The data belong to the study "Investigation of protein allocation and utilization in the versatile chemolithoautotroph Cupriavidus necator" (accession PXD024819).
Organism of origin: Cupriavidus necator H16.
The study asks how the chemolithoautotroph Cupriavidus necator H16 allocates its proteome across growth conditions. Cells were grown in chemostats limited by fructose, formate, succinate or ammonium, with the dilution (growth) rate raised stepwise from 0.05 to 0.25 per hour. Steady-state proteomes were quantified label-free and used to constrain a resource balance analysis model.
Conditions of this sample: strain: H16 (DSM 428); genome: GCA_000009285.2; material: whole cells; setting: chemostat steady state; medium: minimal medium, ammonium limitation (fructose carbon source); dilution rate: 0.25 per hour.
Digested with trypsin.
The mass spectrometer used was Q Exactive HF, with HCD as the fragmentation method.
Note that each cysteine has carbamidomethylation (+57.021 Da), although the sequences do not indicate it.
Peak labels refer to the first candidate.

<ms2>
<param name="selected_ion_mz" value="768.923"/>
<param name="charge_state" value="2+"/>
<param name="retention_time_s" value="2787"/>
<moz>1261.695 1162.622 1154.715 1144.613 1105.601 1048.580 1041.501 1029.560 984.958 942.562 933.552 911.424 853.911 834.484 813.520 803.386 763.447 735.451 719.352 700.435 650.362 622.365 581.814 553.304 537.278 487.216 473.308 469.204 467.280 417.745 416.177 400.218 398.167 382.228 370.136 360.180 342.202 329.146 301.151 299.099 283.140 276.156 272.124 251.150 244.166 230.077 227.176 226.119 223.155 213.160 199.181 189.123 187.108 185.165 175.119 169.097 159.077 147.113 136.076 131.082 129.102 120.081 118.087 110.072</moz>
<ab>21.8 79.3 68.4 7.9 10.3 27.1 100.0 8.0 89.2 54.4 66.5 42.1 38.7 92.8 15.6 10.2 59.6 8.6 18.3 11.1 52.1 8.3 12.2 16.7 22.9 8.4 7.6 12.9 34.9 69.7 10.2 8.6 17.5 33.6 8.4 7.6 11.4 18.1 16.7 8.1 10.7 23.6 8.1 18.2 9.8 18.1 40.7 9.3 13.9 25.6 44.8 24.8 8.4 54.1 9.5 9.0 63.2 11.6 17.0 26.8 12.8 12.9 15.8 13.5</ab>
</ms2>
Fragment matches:
118.09 y1 +V
189.12 y2 +A
276.16 y3 +S
251.15 b2 +HI
537.28 b5 +TGQ
650.36 b6 +I
763.45 b7 +L
834.48 b8 +A
417.75 b8^2
933.55 b9 +V
467.28 b9^2
1048.58 b10 +D
1105.60 b11 +G
553.30 b11^2
1162.62 b12 +G
581.81 b12^2
1261.70 b13 +V
1144.61 b12-18
223.16 a2
622.37 a6
735.45 a7
230.08 int. DGG
272.12 int. VDG
301.15 int. GGVS
329.15 int. VDGG
400.22 int. ITGQ
110.07 H immonium
Candidates, best first:
1) HITGQILAVDGGVSAV - 99%
PTMs: none
Molecular formula: C67H113N19O22
Explained intensity: 45%
Cleavages seen: 12 of 15
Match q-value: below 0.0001
Protein: SDR family oxidoreductase (H16_A1531, Q0KBF8)
Precursor neutral mass: 1535.831 Da
Stretches of unproven order: H1-I2, T3-Q5